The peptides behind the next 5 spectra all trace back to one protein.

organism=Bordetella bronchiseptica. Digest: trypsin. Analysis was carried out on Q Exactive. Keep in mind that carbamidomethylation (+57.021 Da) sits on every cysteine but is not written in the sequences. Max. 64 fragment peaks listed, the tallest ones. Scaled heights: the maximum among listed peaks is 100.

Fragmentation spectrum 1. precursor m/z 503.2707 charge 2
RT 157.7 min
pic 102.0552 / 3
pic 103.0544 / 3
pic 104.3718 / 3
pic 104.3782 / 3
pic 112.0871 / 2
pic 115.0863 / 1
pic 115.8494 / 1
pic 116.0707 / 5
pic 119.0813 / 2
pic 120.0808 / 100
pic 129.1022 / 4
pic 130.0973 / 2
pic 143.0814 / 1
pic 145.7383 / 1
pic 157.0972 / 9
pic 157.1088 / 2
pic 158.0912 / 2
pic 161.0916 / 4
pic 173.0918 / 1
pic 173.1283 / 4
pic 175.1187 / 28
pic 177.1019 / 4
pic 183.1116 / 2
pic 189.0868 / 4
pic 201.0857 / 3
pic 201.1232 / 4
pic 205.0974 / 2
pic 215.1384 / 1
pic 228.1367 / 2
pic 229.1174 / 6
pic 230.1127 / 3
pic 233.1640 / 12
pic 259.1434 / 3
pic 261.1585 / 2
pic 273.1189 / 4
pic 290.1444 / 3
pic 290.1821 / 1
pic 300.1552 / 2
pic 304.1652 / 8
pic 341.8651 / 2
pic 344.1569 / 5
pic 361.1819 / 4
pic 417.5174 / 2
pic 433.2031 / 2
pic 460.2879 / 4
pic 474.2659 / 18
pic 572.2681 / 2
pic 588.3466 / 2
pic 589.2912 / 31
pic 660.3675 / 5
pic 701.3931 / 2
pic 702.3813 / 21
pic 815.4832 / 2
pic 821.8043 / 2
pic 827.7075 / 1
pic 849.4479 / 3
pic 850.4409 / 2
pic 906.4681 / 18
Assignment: VGFIDLADR [99%]
Annotated peaks: Imm-F (120.0808) | y5 (589.2912) | y1 (175.1187) | y6 (702.3813) | y4 (474.2659) | y8 (906.4681) | int(FI-CO) (233.1640) | b2 (157.0972) | b3 (304.1652) | int(ID) (229.1174) | y3-NH3 (344.1569) | int(ID-CO) (201.1232) | int(GF-CO) (177.1019) | a2 (129.1022) | y3 (361.1819) | y2-NH3 (273.1189) | y7 (849.4479) | y2 (290.1444) | int(DLA) (300.1552) | int(GF) (205.0974) | y5-NH3 (572.2681) | y1-NH3 (158.0912) | y1-H2O (157.1088) | Imm-R-NH3 (112.0871) | int(FI) (261.1585)

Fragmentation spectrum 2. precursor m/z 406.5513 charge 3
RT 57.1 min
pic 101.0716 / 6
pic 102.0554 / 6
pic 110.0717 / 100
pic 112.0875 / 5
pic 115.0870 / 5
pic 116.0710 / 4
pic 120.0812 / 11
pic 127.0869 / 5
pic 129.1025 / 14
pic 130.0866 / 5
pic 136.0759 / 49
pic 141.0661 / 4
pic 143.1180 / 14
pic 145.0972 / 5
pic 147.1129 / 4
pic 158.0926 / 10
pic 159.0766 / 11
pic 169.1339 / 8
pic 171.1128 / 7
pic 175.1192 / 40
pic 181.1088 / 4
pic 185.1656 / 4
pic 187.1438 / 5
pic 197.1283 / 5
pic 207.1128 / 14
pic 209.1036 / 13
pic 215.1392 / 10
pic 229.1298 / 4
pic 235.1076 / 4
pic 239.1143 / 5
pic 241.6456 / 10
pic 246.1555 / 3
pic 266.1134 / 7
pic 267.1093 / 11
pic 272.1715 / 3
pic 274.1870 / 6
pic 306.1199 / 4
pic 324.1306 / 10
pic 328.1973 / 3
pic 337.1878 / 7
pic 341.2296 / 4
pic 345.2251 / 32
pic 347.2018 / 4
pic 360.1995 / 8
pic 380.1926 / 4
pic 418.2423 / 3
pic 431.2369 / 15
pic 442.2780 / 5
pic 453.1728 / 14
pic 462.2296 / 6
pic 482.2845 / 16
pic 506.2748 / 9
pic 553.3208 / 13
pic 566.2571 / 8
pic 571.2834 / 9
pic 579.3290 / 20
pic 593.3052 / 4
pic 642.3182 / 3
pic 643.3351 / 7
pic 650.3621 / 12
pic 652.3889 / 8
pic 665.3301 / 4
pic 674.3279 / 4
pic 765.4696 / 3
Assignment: DAHEIVAHAVR [99%]
Annotated peaks: Imm-H (110.0717) | y1 (175.1192) | y3 (345.2251) | y4 (482.2845) | b4 (453.1728) | int(VA-CO) (143.1180) | int(AH) (209.1036) | y5 (553.3208) | a2 (159.0766) | int(HE) (267.1093) | y1-NH3 (158.0926) | y4++ (241.6456) | b3 (324.1306) | b5 (566.2571) | y6 (652.3889) | int(VA) (171.1128) | Imm-E (102.0554) | y2 (274.1870) | int(HE-CO) (239.1143) | Imm-R-NH3 (112.0875) | int(AH-CO) (181.1088) | b6 (665.3301) | int(HEI) (380.1926) | b3-H2O (306.1199) | y7 (765.4696) | y3-NH3 (328.1973)

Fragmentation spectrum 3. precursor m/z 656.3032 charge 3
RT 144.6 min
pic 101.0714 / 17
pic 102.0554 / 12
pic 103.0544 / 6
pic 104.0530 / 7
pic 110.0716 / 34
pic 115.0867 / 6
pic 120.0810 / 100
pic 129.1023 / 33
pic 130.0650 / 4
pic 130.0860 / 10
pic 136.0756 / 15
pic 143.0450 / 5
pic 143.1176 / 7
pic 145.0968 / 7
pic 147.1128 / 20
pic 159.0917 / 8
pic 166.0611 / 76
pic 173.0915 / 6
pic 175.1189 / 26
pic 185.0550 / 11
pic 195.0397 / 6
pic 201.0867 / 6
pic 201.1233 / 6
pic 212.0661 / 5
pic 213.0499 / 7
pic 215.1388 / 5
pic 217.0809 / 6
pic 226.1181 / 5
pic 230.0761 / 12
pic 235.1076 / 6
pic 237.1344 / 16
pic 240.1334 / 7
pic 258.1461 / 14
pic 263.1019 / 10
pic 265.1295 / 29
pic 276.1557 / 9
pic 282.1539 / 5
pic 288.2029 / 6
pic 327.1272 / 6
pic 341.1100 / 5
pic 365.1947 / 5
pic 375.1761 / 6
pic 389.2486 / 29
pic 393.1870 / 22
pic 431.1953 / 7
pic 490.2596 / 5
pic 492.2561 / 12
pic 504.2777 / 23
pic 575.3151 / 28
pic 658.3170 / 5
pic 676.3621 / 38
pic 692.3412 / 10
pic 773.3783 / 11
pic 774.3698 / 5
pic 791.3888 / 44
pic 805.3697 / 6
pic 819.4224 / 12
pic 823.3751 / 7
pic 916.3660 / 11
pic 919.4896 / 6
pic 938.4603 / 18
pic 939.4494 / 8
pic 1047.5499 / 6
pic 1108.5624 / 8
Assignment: DNQEDKEGLFDTADTLR [99%]
Annotated peaks: Imm-F (120.0810) | y7 (791.3888) | y6 (676.3621) | y3 (389.2486) | y5 (575.3151) | y1 (175.1189) | y4 (504.2777) | y8 (938.4603) | Imm-Q (101.0714) | int(KE) (258.1461) | b2 (230.0761) | Imm-E (102.0554) | y7-H2O (773.3783) | b8 (916.3660) | int(FD) (263.1019) | y10 (1108.5624) | int(KE-H2O) (240.1334) | int(TA-CO) (145.0968) | b2-NH3 (213.0499) | int(TA) (173.0915) | int(DT) (217.0809) | y2 (288.2029) | int(FD-CO) (235.1076) | int(TL) (215.1388) | y7-NH3 (774.3698) | b2-H2O (212.0661) | b3-NH3 (341.1100)

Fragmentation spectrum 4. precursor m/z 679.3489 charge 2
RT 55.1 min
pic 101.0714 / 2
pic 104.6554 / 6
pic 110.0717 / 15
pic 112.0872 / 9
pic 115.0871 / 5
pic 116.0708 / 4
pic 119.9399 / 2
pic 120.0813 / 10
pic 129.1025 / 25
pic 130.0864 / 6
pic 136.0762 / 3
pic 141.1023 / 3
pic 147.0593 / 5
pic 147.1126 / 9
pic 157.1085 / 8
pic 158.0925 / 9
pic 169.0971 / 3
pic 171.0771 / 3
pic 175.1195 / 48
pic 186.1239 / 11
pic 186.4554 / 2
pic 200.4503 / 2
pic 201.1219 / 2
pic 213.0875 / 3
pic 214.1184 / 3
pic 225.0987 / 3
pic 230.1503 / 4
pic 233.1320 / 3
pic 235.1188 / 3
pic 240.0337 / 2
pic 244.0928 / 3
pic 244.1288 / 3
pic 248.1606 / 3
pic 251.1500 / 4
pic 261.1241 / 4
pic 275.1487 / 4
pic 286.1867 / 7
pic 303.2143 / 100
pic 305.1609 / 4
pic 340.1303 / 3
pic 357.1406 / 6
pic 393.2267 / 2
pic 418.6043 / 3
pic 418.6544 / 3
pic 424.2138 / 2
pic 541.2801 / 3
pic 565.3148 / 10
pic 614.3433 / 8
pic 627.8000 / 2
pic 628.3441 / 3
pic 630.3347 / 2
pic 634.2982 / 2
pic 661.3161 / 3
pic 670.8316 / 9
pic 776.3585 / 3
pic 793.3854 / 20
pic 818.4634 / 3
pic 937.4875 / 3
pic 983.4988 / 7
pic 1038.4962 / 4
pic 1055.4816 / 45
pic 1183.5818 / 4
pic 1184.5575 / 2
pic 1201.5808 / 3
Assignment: RYTASVDFDKR [99%]
Annotated peaks: y2 (303.2143) | y1 (175.1195) | b9 (1055.4816) | b7 (793.3854) | Imm-F (120.0813) | y4 (565.3148) | Imm-R-NH3 (112.0872) | precursor-NH3++ (670.8316) | y1-NH3 (158.0925) | y1-H2O (157.1085) | y2-NH3 (286.1867) | b10 (1183.5818) | b7-NH3 (776.3585) | Imm-Y (136.0762) | y10 (1201.5808) | y8 (937.4875) | int(DK) (244.1288) | y10-NH3 (1184.5575) | a3 (393.2267)

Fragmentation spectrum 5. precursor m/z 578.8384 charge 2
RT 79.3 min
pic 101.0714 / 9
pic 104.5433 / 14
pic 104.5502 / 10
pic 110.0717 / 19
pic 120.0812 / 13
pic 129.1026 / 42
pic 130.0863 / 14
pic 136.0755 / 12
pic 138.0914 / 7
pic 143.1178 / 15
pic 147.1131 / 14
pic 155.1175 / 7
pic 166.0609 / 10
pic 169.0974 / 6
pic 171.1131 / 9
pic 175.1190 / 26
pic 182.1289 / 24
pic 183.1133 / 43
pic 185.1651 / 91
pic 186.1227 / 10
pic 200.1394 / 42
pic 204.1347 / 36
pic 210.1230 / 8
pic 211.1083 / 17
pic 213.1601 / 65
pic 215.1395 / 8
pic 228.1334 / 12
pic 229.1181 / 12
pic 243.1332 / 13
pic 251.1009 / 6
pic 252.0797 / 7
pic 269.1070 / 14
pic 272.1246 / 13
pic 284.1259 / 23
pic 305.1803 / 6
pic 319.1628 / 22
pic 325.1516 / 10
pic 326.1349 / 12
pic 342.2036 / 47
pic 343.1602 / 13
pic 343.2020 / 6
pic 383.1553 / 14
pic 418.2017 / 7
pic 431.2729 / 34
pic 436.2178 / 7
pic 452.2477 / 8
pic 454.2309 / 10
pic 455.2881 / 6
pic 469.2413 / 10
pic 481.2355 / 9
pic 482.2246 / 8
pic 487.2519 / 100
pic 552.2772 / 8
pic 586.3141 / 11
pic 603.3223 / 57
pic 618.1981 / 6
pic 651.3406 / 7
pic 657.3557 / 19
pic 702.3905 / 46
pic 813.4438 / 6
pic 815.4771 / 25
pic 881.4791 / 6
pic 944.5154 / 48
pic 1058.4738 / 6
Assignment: LVELVGDAGKR [99%]
Annotated peaks: a2 (185.1651) | b2 (213.1601) | y6 (603.3223) | y9 (944.5154) | b3 (342.2036) | y7 (702.3905) | y4 (431.2729) | y1 (175.1190) | y8 (815.4771) | int(VGD) (272.1246) | b4 (455.2881)
Likely co-fragmented peptide: QVDGVAVPADGK, charge 2, m/z 578.30; its peaks: y1 (147.1131) | y2 (204.1347) | b2 (228.1334) | y3 (319.1628) | b3 (343.1602) | y5 (487.2519) | y7 (657.3557) | y9 (813.4438)

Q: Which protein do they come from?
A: Argininosuccinate lyase (argH, Q7WJI7).

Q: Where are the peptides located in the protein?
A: RYTASVDFDKR (33-43), LVELVGDAGKR (106-116), VGFIDLADR (278-286), DNQEDKEGLFDTADTLR (334-350), DAHEIVAHAVR (397-407).

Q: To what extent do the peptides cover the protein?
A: Coverage: 59 of 473 residues, 12%.